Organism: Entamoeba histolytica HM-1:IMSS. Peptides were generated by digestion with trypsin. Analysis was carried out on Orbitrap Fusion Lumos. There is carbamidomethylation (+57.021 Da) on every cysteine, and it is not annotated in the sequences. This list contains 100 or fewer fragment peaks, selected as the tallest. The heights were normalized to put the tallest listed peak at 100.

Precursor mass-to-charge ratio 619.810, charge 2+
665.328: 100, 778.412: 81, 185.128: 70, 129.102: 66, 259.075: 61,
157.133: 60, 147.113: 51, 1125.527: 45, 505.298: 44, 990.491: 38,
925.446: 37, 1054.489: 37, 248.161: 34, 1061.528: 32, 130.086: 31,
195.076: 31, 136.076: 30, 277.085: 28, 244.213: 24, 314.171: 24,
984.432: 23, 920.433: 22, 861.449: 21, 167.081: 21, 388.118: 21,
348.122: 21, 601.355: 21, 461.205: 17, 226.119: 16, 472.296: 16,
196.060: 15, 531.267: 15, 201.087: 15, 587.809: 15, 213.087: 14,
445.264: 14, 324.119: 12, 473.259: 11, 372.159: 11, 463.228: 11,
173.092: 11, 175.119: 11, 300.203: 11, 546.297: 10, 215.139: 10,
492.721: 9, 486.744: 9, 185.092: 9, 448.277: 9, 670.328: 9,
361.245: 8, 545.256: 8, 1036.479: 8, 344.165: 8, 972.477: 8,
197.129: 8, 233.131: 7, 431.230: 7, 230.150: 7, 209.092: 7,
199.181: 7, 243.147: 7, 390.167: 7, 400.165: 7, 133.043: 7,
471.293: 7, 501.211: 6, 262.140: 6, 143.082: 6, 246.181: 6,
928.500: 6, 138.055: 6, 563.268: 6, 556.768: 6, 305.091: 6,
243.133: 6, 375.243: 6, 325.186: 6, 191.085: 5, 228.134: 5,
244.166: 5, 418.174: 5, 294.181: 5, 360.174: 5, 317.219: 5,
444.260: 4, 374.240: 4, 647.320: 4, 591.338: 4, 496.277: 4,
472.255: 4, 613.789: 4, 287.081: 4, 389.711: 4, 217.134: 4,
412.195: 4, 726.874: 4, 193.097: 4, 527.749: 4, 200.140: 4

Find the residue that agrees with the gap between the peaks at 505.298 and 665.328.
A residue mass of 160.031, that of cysteine (C) with carbamidomethylation, matches the observed gap of 160.030.

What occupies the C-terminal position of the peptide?
K, that is, lysine.

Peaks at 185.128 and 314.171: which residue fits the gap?
Delta = 129.043; match: glutamate (E) (residue mass 129.043).

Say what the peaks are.
* 129.102 = y1-H2O
* 130.086 = y1-NH3
* 133.043 = Imm-C(cam)
* 147.113 = y1
* 157.133 = a2
* 173.092 = int. AE-CO
* 185.128 = b2
* 197.129 = int. IT-H2O
* 201.087 = int. AE
* 215.139 = int. IT
* 230.150 = y2-H2O
* 248.161 = y2
* 259.075 = int. EM[Oxidation]-H2O
* 277.085 = int. EM[Oxidation]
* 287.081 = int. CGS-H2O
* 305.091 = int. CGS
* 314.171 = b3
* 348.122 = int. AEM[Oxidation]
* 361.245 = y3
* 372.159 = int. EM[Oxidation]I-H2O
* 389.711 = y7++
* 390.167 = int. EM[Oxidation]I
* 418.174 = int. ICGS
* 431.230 = y8-CH4SO++
* 448.277 = y4
* 461.205 = b4
* 463.228 = y8++
* 505.298 = y5
* 527.749 = y9++
* 531.267 = y10-CH4SO++
* 563.268 = y10++
* 587.809 = prec-CH4SO++
* 647.320 = y6-H2O
* 665.328 = y6
* 778.412 = y7
* 861.449 = y8-CH4SO
* 925.446 = y8
* 990.491 = y9-CH4SO
* 1036.479 = y9-H2O
* 1054.489 = y9
* 1061.528 = y10-CH4SO
* 1125.527 = y10

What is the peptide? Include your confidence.
IAEM[Oxidation]ICGSITK, probability 99%

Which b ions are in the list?
b2, b3 and b4.